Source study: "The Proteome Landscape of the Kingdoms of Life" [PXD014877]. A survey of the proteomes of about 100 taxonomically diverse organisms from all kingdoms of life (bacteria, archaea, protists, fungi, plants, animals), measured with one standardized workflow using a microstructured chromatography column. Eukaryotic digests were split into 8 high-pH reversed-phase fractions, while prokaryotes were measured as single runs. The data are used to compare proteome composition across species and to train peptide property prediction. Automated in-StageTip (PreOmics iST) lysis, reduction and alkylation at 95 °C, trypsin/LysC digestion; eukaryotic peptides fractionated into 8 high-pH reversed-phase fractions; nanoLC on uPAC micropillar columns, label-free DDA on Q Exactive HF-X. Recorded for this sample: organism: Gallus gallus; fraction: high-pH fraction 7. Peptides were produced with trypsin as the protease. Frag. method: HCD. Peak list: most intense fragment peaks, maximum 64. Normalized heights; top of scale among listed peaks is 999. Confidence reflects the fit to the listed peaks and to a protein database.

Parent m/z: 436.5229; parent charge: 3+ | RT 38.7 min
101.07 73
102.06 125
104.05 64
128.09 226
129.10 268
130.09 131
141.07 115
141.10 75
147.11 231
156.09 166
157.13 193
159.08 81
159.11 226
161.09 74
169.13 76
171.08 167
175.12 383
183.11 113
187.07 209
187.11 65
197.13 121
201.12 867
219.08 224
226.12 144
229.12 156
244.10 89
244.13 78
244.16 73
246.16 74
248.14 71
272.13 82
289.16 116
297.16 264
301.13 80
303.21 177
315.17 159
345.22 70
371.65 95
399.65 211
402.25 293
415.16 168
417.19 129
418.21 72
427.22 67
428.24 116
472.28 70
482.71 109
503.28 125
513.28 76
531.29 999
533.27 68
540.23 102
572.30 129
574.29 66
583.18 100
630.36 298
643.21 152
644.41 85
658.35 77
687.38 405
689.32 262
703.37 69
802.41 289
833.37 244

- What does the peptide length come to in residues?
  11 residues.

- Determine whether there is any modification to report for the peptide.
  The answer is no.

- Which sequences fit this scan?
  DLDMGDQDDKR
Confidence in the match: high, 99%

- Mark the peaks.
  imm(Q) at 101.07, imm(M) at 104.05, y1 at 175.12, a2 at 201.12, b2 at 229.12, y2 at 303.21, y7 2+ at 417.19, y8 2+ at 482.71, y4 at 533.27, y9 2+ at 540.23, y7 at 833.37

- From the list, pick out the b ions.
  b2.

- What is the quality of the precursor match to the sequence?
  The calculated m/z is 436.5226, so the error is +0.7 ppm.

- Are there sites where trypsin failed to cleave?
  1 missed: after K10.